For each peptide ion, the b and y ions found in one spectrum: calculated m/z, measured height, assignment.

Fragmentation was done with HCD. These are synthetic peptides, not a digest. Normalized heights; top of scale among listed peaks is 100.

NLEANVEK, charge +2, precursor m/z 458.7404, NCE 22
147.113 3 y1
228.134 33 b2
276.155 3 y2
357.177 7 b3
375.224 1 y3
401.719 11 y7++
489.267 4 y4
560.304 29 y5
689.346 100 y6
802.430 5 y7

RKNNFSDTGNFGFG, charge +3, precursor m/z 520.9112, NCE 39
223.108 100 y2
280.129 7 y3
374.198 7 b6++
399.246 7 b3
431.712 39 b7++
482.236 13 b8++
510.746 24 b9++
513.289 16 b4
567.768 93 b10++
641.302 7 b11++
660.358 20 b5
669.813 6 b12++
747.390 14 b6
862.417 37 b7
963.464 6 b8
1020.486 28 b9
1134.529 32 b10

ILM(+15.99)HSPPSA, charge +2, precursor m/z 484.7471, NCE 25
177.087 5 y2
227.175 45 b2
274.140 78 y3
299.655 2 b5++
348.181 78 b6++
371.193 100 y4
374.211 9 b3
396.707 60 b7++
428.205 23 y8++
440.223 100 b8++
458.225 16 y5
511.270 11 b4
595.283 10 y6
598.302 71 b5
695.354 50 b6
742.319 89 y7
792.407 4 b7
855.403 47 y8
879.439 22 b8

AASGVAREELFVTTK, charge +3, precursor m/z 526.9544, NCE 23
143.081 28 b2
230.114 4 b3
298.176 1 y5++
349.208 2 y3
386.203 2 b5
448.277 2 y4
561.811 2 y9++
595.345 3 y5
597.330 16 y10++
646.864 6 y11++
675.375 20 y12++
708.429 1 y6
718.891 100 y13++
754.409 9 y14++

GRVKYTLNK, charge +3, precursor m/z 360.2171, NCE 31
131.081 3 y2++
147.113 47 y1
214.130 65 b2
221.150 3 b4++
238.147 4 y4++
261.156 73 y2
302.682 30 b5++
313.198 27 b3
319.679 4 y5++
353.206 12 b6++
374.240 36 y3
409.748 8 b7++
441.293 100 b4
466.769 8 b8++
475.287 62 y4
604.357 10 b5
638.351 12 y5
705.404 8 b6
818.488 4 b7

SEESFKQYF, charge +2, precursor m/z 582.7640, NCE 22
166.086 76 y1
217.082 100 b2
329.150 37 y2
346.124 27 b3
418.693 8 b7++
433.157 10 b4
457.208 7 y3
474.727 10 y7++
500.225 16 b8++
539.248 3 y8++
580.225 7 b5
585.303 21 y4
708.320 11 b6
732.372 19 y5
819.404 45 y6
836.378 54 b7
948.446 71 y7
999.442 59 b8

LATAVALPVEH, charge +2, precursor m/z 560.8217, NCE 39
156.077 55 y1
185.128 38 b2
285.119 44 y2
286.176 17 b3
357.213 6 b4
384.188 8 y3
456.282 3 b5
481.241 100 y4
594.325 14 y5
665.362 16 y6
764.430 7 y7
835.467 2 y8